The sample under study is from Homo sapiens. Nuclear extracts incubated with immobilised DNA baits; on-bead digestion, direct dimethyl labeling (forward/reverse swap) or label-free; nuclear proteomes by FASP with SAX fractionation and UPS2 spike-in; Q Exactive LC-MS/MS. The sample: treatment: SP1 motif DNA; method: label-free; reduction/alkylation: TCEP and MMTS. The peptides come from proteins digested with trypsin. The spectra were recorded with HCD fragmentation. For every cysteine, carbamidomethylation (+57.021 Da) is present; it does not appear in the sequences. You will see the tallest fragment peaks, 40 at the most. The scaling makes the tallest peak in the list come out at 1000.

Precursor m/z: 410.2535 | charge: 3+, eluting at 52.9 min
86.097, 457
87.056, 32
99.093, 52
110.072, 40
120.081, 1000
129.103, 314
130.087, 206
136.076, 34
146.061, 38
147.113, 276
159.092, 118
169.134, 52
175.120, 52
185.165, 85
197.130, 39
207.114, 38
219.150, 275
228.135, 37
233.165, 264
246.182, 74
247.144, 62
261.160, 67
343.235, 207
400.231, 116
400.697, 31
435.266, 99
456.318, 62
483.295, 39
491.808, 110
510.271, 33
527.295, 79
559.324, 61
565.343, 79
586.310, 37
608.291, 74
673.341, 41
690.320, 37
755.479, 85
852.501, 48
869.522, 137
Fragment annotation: 147.11: y1, 246.18: y2, 343.24: y3, 456.32: y4, 755.48: y7, 869.52: y8, 435.27: y8²⁺, 491.81: y9²⁺, 565.34: y10²⁺, 247.14: b2, 129.10: y1-H2O, 130.09: y1-NH3, 852.50: y8-NH3, 483.30: y9-NH3²⁺, 219.15: a2, 169.13: int(PV-CO), 197.13: int(PV), 228.14: int(LN), 233.17: int(FL-CO), 261.16: int(FL), 86.10: imm L/I, 87.06: imm N, 120.08: imm F
Putative peptide: VFLNGNKLPVK (confidence 99%)
Modifications: none
Calculated monoisotopic mass: 1227.7339 Da
Precursor mass error: +3.8 ppm
Share of listed intensity explained: 81%
Bonds covered: 8 of 10
From protein: DNA topoisomerase 2-alpha (TOP2A, P11388)
Taxon: Homo sapiens
Precursor neutral mass: 1227.739 Da
Order taken from the database: G5-K7